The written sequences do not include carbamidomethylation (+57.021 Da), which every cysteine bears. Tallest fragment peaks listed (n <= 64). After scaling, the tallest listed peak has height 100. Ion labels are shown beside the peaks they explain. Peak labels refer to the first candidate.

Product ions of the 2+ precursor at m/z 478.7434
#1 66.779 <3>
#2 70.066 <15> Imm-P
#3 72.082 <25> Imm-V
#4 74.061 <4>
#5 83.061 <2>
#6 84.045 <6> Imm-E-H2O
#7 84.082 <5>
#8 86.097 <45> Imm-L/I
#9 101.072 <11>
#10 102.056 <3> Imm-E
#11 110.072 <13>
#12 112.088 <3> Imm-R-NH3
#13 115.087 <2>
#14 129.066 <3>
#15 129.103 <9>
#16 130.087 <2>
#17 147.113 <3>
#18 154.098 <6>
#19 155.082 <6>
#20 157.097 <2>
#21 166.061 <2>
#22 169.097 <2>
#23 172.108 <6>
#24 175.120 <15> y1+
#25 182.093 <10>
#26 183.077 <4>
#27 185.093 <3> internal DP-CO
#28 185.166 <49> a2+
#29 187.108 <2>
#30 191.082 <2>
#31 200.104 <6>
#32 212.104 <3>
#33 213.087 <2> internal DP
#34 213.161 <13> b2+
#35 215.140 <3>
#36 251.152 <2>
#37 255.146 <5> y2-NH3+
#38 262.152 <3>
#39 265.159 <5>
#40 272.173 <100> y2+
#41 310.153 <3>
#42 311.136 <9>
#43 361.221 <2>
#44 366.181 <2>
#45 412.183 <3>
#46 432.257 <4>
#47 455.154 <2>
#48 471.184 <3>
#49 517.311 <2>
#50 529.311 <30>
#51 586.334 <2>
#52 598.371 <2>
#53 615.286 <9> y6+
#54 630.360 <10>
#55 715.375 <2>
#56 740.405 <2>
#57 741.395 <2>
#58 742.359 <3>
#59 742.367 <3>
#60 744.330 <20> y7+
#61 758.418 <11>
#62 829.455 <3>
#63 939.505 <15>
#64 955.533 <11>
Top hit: VIEGGNDPR
Probability: 90%
Monoisotopic mass: 955.4723 Da; Mass error: -0.1 ppm; Explained intensity: 56%; Bond coverage: 4 of 8; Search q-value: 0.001; Measured neutral mass: 955.472 Da

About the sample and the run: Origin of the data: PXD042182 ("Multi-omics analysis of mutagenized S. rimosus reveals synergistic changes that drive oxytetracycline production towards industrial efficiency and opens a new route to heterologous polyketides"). organism=Streptomyces rimosus subsp. rimosus. Sample details: material: cells. Digested with trypsin. Acquisition instrument: Q Exactive HF. Fragment m/z values are singly charged equivalents where a charge could be assigned, and as recorded otherwise.